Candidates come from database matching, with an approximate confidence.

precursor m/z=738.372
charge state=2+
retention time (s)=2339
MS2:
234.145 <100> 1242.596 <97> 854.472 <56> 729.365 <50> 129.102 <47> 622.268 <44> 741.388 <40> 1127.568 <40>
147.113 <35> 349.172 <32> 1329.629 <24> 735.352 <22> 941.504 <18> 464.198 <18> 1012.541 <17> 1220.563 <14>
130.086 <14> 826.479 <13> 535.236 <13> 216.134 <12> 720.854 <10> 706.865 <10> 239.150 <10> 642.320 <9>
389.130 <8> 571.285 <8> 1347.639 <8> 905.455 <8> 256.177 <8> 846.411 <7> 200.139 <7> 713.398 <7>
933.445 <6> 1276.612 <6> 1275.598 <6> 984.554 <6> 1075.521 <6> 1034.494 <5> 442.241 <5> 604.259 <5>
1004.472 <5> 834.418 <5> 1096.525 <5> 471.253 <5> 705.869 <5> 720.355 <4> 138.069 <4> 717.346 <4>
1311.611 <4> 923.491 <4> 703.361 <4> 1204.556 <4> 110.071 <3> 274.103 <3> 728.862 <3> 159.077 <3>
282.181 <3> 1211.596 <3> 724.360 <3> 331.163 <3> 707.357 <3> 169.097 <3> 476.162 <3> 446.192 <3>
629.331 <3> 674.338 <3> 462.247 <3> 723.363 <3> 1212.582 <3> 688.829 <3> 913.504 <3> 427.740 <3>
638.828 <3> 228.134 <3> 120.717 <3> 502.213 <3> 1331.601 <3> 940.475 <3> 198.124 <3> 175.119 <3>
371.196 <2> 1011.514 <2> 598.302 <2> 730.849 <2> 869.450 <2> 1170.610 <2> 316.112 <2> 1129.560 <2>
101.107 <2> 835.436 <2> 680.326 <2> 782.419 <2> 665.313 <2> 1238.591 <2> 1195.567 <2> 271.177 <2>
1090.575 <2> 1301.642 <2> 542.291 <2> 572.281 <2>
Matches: {"VRGEEAVISADDSK": 0.99}
Modifications: none
Elemental formula: C60H102N18O25
Calculated monoisotopic mass: 1474.7264 Da
Intensity explained: 81%
Backbone bonds with an ion: 12 of 13
Protein match: Acetate kinase (ackA, A0A4Q5H830)
Protein's organism: Bacteroides intestinalis
Fragment matches: 234.145 y2, 1242.596 b12, 854.472 b8, 729.365 prec-H2O^2, 129.102 y1-H2O, 622.268 y6, 741.388 b7, 1127.568 b11, 147.113 y1, 349.172 y3, 1329.629 b13, 735.352 y7, 941.504 b9, 464.198 y4, 1012.541 b10, 1220.563 y12, 130.086 y1-NH3, 826.479 a8, 535.236 y5, 216.134 y2-H2O, 239.150 b2-NH3, 642.320 b6, 389.130 int(SADD), 571.285 b5, 905.455 y9, 256.177 b2, 713.398 a7, 1034.494 y10, 442.241 b4, 604.259 y6-H2O, 834.418 y8, 471.253 b9^2, 717.346 y7-H2O, 1311.611 b13-H2O, 923.491 b9-H2O, 274.103 int(SAD), 159.077 int(SA), 724.360 b7-NH3, 331.163 y3-H2O, 446.192 y4-H2O, 462.247 b9-H2O^2, 688.829 y13^2, 913.504 a9, 427.740 b8^2, 371.196 b7^2, 316.112 int(GEE), 101.107 immonium K, 680.326 y13-NH3^2, 665.313 b13^2

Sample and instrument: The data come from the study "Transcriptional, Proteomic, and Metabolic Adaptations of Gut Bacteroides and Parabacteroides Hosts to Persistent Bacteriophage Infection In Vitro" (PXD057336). Digestion was done with trypsin. How were the spectra acquired? On Orbitrap Exploris 480, using HCD.